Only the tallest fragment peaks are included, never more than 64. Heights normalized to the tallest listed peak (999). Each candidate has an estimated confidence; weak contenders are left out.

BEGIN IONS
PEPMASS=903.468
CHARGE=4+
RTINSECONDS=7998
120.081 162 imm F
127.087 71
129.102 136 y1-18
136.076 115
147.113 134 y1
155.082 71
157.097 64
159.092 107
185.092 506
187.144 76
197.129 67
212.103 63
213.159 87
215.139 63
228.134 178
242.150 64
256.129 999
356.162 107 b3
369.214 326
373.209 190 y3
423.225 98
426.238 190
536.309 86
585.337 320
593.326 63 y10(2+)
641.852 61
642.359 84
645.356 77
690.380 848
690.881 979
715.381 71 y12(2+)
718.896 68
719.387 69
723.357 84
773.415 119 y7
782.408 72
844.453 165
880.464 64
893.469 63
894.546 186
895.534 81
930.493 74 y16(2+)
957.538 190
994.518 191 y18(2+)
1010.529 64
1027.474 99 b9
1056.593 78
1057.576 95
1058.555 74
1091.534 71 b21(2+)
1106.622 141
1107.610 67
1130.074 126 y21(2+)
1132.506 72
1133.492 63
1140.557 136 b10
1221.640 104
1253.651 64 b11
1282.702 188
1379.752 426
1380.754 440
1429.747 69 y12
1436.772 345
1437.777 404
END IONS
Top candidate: C[Pyro-carbamidomethyl]IVVEEGKEILVGDVGATITDPFKHFVGMLPEK
Match probability: 35%
Precursor neutral mass: 3609.843 Da

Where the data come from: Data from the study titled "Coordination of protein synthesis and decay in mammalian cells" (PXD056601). Source organism: Mus musculus. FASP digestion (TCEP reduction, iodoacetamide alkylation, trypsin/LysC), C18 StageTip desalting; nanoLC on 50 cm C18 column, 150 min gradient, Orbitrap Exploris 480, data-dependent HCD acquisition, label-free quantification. Proteolysis: trypsin. Instrument: Orbitrap Exploris 480, HCD.